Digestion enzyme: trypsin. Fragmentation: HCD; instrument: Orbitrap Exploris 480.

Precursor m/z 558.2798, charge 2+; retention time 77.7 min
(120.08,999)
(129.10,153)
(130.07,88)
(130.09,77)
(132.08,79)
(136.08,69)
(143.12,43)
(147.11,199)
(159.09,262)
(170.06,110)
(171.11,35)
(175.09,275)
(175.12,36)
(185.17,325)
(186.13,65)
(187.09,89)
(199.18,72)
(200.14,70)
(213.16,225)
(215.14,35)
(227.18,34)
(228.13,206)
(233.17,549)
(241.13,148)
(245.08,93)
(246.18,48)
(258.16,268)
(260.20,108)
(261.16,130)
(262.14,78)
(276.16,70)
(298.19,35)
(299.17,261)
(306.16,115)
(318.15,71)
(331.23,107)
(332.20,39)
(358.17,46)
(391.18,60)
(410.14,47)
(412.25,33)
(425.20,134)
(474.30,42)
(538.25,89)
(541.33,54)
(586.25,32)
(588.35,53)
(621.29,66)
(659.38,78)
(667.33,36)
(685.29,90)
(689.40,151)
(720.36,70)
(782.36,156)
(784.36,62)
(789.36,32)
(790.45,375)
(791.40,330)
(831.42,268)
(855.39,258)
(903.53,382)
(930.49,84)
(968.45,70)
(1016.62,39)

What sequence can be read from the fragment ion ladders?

Precursor at m/z 558.2798 and 2+, hence neutral mass 1114.545 Da.

Beginning at water plus a proton (19.018), read the y ions from the C-terminus:
y1 147.11: +128.09 = K
y2 276.16: +129.05 = E
y3 391.18: +115.02 = D
y4 538.25: +147.07 = F
y5 685.29: +147.04 = M(+15.99)
y6 784.36: +99.07 = V
y7 855.39: +71.03 = A
From the last y ion up to MH+: 260.16 = perhaps F + L/I (order unknown)

b ladder from the N-terminus, baseline proton = 1.007:
b2 261.16: +260.15 = perhaps F + L/I (order unknown)
b3 332.20: +71.04 = A

From these steps alone: [gap 260.15]AVM(ox)FDEK.

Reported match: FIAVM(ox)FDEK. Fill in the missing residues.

260.15 Da is FI, whose residues add up to 260.152.
Total: 1114.537 Da calculated, 1114.545 Da from the precursor.

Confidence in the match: 90%
What each peak is:
| m/z | ion |
|---|---|
| 147.11 | y1 |
| 276.16 | y2 |
| 391.18 | y3 |
| 538.25 | y4 |
| 685.29 | y5 |
| 784.36 | y6 |
| 855.39 | y7 |
| 261.16 | b2 |
| 332.20 | b3 |
| 129.10 | y1-H2O |
| 130.09 | y1-NH3 |
| 621.29 | y5-CH4SO |
| 720.36 | y6-CH4SO |
| 791.40 | y7-CH4SO |
| 233.17 | a2 |
| 318.15 | AVM(ox) internal |
| 410.14 | M(ox)FD internal |
| 120.08 | F immonium |